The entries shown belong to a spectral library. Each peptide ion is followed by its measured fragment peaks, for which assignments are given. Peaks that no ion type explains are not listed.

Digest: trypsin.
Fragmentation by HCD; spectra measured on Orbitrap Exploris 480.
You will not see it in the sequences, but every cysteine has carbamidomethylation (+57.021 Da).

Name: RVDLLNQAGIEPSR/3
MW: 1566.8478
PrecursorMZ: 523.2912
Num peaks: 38
101.071 24 imm Q
102.055 8 imm E
120.081 8 b2-NH3++
129.066 5 internal AG
143.118 22 internal GI-CO
171.113 9 internal GI
175.119 15 y1+
201.122 6 internal DL-CO
215.138 10 internal IE-CO
227.103 3 internal EP
228.134 5 internal LN
229.118 4 internal DL
243.108 9 internal NQ
243.134 5 internal IE
299.189 7 b5++
342.175 7 y3-NH3+
356.210 9 b6++
359.203 37 y3+
371.202 11 b3+
420.238 12 b7++
447.245 3 b8-NH3++
455.758 5 b8++
470.234 5 y4-H2O+
484.287 59 b4+
488.245 33 y4+
569.376 5 a5+
597.371 55 b5+
601.329 12 y5+
641.324 3 y6-NH3+
658.352 100 y6+
711.413 33 b6+
729.387 43 y7+
811.476 4 a7+
822.449 5 b7-NH3+
839.472 17 b7+
857.449 6 y8+
950.505 5 b9-NH3+
967.532 14 b9+
Confidence in the match: firm, 99%

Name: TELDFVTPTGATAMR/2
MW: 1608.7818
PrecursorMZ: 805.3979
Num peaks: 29
120.081 13 imm F
173.092 5 internal AT
175.119 9 y1+
203.103 18 a2+
229.118 5 internal LD
231.097 57 b2+
263.102 5 internal DF
344.181 8 b3+
362.170 5 internal DFV
376.188 9 internal LDF
441.198 5 b4-H2O+
459.209 26 b4+
463.218 4 internal DFVT
478.251 4 y4+
576.296 3 y11++
578.282 8 a5+
588.264 9 b5-H2O+
606.281 13 b5+
687.331 6 b6-H2O+
705.348 8 b6+
707.344 6 y7+
787.377 4 y8-NH3+
788.388 9 b7-H2O+
887.452 3 y9-H2O+
905.451 100 y9+
1004.519 50 y10+
1151.585 21 y11+
1266.618 22 y12+
1379.712 8 y13+
Confidence in the match: firm, 99%

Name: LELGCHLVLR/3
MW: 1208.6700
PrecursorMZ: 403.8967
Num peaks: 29
102.055 25 imm E
110.071 29 imm H
112.087 3 imm R-NH3
133.043 12 imm C(cam)
143.118 8 internal LG-CO
158.093 6 y1-NH3+
171.113 7 internal LG
175.119 52 y1+
215.139 100 a2+
225.123 7 b2-H2O+
243.133 42 b2+
271.176 4 y2-NH3+
288.203 26 y2+
298.097 4 internal CH
319.210 20 y5++
331.142 5 internal LGC
355.115 4 internal GCH
387.272 29 y3+
395.225 3 b4-H2O+
399.229 12 y6++
427.736 42 y7++
468.205 5 internal LGCH
484.277 58 y8++
500.354 35 y4+
539.794 27 y9-H2O++
548.801 15 y9++
637.414 33 y5+
797.445 8 y6+
854.465 28 y7+
Confidence in the match: firm, 99%

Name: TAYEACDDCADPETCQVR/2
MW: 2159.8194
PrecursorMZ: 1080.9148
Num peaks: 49
136.075 21 imm Y
145.097 2 a2+
173.092 7 b2+
175.119 11 y1+
232.073 2 internal AC
235.107 1 internal AY
265.117 2 internal YE-CO
274.187 5 y2+
293.114 12 internal YE
318.144 2 b3-H2O+
336.154 10 b3+
347.100 2 internal ACD
364.150 10 internal AYE
391.089 2 internal CDD
402.246 5 y3+
437.205 3 a4+
447.189 3 b4-H2O+
462.130 3 internal ACDD
465.197 10 b4+
476.141 1 internal EACD
508.243 4 a5+
518.223 3 b5-H2O+
536.230 6 b5+
562.277 10 y4+
663.325 14 y5+
696.262 4 b6+
792.370 3 y6+
811.298 4 b7+
872.387 3 y7-NH3+
889.418 100 y7+
908.317 2 b8-H2O+
926.328 3 b8+
994.875 3 y16++
1004.443 23 y8+
1075.475 16 y9+
1086.358 2 b9+
1157.384 2 b10+
1235.513 14 y10+
1254.422 2 b11-H2O+
1272.412 10 b11+
1350.537 14 y11+
1465.570 18 y12+
1498.512 1 b13+
1607.588 2 y13-H2O+
1608.568 2 y13-NH3+
1625.598 22 y13+
1696.653 16 y14+
1825.681 4 y15+
1988.765 1 y16+
Confidence in the match: firm, 99%

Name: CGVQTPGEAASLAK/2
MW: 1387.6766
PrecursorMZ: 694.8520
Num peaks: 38
101.071 6 imm Q
102.055 3 imm E
129.102 14 y1-H2O+
130.087 3 y1-NH3+
133.043 9 a1+
147.113 10 y1+
190.064 3 a2+
201.124 3 y2-NH3+
212.104 5 internal QT-H2O
218.059 40 b2+
218.151 5 y2+
228.135 4 internal VQ
230.113 6 internal QT
258.109 2 internal GEA
289.132 18 a3+
317.128 63 b3+
331.234 4 y3+
417.191 4 a4+
418.267 4 y4+
422.236 2 y9++
428.160 3 b4-NH3+
445.186 15 b4+
489.304 4 y5+
513.234 2 internal PGEAAS
527.783 2 y11-H2O++
528.220 9 b5-H2O+
529.212 6 b5-NH3+
546.231 11 b5+
560.342 5 y6+
685.836 13 p-H2O++
746.411 5 y8+
825.452 3 y9-H2O+
843.456 100 y9+
926.487 2 y10-H2O+
944.504 42 y10+
1055.537 18 y11-NH3+
1072.564 26 y11+
1171.642 4 y12+
Confidence in the match: good, 90%